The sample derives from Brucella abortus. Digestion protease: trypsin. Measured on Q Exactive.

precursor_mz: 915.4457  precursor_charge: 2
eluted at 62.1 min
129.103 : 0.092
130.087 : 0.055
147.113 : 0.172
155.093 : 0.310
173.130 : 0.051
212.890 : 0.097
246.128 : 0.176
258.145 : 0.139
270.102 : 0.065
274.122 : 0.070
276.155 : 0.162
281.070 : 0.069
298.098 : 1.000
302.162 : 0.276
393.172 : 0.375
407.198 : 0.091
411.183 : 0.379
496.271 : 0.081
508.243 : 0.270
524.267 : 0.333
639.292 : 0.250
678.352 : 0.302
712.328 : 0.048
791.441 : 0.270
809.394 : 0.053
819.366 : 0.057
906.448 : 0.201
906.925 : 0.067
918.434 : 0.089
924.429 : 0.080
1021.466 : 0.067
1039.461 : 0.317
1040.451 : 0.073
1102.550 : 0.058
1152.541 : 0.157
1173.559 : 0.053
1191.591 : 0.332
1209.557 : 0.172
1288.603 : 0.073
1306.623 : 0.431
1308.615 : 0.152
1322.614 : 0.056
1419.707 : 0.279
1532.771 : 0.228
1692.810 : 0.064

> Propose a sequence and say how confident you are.
#1 HC[Carbamidomethyl]LLN[Deamidated]GLDDIGLTMEK	very strong

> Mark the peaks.
129.103 (y1-H2O), 130.087 (y1-NH3), 147.113 (y1), 246.128 (int. C[Carbamidomethyl]L-CO), 258.145 (y2-H2O), 270.102 (a2), 274.122 (int. C[Carbamidomethyl]L), 276.155 (y2), 298.098 (b2), 393.172 (b3-H2O), 407.198 (y3), 411.183 (b3), 496.271 (a4), 508.243 (y4), 524.267 (b4), 639.292 (b5), 678.352 (y6), 791.441 (y7), 809.394 (b7), 906.448 (y8), 906.925 (p-NH3²⁺), 924.429 (b8), 1039.461 (b9), 1152.541 (b10), 1191.591 (y11), 1209.557 (b11), 1288.603 (y12-H2O), 1306.623 (y12), 1419.707 (y13), 1532.771 (y14), 1692.810 (y15)

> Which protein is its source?
3-isopropylmalate dehydratase small subunit (leuD, Q579A4), residues 168 to 183.